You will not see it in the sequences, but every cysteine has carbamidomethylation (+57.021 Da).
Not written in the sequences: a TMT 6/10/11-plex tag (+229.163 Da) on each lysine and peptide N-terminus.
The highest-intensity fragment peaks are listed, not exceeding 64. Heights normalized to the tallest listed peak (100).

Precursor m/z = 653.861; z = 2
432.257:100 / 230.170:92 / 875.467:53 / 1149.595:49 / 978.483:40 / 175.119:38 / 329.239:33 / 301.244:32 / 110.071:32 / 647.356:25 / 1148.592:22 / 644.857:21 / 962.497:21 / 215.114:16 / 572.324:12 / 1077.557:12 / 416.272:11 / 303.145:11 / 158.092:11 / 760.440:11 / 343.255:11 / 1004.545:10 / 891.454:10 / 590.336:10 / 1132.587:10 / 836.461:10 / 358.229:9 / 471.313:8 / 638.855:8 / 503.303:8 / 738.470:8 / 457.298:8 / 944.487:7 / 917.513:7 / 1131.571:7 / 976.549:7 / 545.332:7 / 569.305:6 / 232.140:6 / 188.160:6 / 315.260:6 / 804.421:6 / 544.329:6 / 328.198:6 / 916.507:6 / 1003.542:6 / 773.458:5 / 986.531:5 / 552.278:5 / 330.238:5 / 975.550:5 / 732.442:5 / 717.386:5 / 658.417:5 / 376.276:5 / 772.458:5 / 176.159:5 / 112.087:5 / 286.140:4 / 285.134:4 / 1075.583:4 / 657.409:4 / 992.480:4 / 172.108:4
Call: VSSSGLDSLGR
Reliability: confident, 99%
Competing matches: none close
Chemical formula: C51[13C]4H96N15[15N]O20
Theoretical neutral mass: 1305.7091 Da
Share of listed intensity explained: 64%
Backbone bonds with an ion: 10 of 10
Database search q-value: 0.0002
Measured neutral mass: 1305.707 Da
Residues the ladder does not order: none
Assignments: 112.09 immonium R-NH3 | 158.09 y1-NH3 | 175.12 y1 | 215.11 y2-NH3 | 230.17 intact tag | 232.14 y2 | 286.14 int GLD | 301.24 a1 | 328.20 y3-NH3 | 329.24 b1 | 416.27 b2 | 432.26 y4 | 503.30 b3 | 572.32 b4-H2O | 590.34 b4 | 644.86 parent-H2O²⁺ | 647.36 b5 | 717.39 y7 | 732.44 a6 | 760.44 b6 | 804.42 y8 | 875.47 b7 | 891.45 y9 | 944.49 b8-H2O | 962.50 b8 | 978.48 y10 | 1075.58 b9

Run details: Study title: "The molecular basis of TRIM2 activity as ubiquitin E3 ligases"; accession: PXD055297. Species in the dataset: Homo sapiens and Mus musculus. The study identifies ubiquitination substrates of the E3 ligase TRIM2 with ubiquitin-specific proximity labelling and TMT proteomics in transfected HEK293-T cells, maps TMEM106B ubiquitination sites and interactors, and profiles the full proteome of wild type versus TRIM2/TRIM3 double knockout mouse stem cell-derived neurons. Conditions of this sample: method: TMT isobaric labelling, high pH reversed-phase fractionation, nanoLC-MS/MS DDA; fraction: fraction 10. The protease used was trypsin. The spectra were recorded with HCD fragmentation.